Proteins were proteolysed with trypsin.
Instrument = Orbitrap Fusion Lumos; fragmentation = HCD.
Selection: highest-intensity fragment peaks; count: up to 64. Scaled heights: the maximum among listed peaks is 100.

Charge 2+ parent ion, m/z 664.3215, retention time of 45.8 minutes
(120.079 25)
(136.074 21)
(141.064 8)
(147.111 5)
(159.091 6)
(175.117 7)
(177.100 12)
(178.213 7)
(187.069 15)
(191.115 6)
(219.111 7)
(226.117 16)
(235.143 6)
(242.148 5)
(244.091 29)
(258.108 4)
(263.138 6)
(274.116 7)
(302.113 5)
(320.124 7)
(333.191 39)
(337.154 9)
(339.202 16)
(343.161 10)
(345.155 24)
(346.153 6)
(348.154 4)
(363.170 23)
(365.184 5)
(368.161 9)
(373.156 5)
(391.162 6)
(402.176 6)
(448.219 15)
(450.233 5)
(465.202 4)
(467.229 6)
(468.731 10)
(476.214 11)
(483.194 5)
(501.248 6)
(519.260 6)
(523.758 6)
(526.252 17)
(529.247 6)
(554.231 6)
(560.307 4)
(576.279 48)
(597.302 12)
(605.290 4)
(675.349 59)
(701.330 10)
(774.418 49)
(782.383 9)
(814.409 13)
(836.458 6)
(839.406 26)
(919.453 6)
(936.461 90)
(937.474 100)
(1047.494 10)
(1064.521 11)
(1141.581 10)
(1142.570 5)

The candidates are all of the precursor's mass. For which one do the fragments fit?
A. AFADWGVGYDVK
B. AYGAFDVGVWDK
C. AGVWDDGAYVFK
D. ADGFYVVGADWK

Candidate D.

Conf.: almost certain, 99%
Peak assignments: imm. F at 120.079, imm. Y at 136.074, y1+ at 147.111, imm. W at 159.091, b2+ at 187.069, int YV-CO at 235.143, b3+ at 244.091, int YV at 263.138, int DW at 302.113, int DGF at 320.124, y2+ at 333.191, int VGAD at 343.161, a4+ at 363.170, int GFY at 368.161, b4-H2O+ at 373.156, b4+ at 391.162, y3+ at 448.219, int GFYV at 467.229, y4-H2O+ at 501.248, y4+ at 519.260, b5+ at 554.231, y5+ at 576.279, y6+ at 675.349, y7+ at 774.418, y8-H2O+ at 919.453, y8+ at 937.474, y10+ at 1141.581